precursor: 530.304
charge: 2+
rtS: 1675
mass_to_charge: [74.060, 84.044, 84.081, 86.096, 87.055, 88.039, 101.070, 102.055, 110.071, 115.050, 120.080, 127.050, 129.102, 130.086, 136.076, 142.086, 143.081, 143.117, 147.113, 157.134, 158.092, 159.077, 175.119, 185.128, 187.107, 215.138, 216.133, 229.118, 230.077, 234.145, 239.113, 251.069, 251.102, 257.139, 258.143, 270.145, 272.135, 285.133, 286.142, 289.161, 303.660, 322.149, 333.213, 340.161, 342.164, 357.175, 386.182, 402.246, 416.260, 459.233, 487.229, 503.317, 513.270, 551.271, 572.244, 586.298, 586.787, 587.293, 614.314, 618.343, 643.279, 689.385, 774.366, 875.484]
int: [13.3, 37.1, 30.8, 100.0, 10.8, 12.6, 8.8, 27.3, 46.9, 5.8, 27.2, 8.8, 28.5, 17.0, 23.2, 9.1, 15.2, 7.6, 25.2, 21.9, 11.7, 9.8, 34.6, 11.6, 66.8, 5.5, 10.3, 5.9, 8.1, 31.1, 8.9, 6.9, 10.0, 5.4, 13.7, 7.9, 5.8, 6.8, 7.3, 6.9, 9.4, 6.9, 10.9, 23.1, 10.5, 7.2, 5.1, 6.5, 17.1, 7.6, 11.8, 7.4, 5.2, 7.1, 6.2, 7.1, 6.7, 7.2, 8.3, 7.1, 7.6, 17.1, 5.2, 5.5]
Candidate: LAK(+58.01)ADGIVSK
Confidence: moderate, 75%
Alternative assignments: something else [very low, 25%]
Explained peaks: 147.113 is y1 | 234.145 is y2 | 333.213 is y3 | 503.317 is y5 | 618.343 is y6 | 689.385 is y7 | 875.484 is y8 | 185.128 is b2 | 614.314 is b6 | 129.102 is y1-H2O | 130.086 is y1-NH3 | 216.133 is y2-H2O | 270.145 is b5-H2O++ | 157.134 is a2 | 357.175 is int. ADGI | 84.081 is K-NH3 immonium | 86.096 is L/I immonium | 88.039 is D immonium

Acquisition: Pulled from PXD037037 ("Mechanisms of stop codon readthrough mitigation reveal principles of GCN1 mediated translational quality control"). The study covers Caenorhabditis elegans and Homo sapiens. Digest: trypsin. Peptides were fragmented with HCD and the spectra were recorded on Q Exactive HF.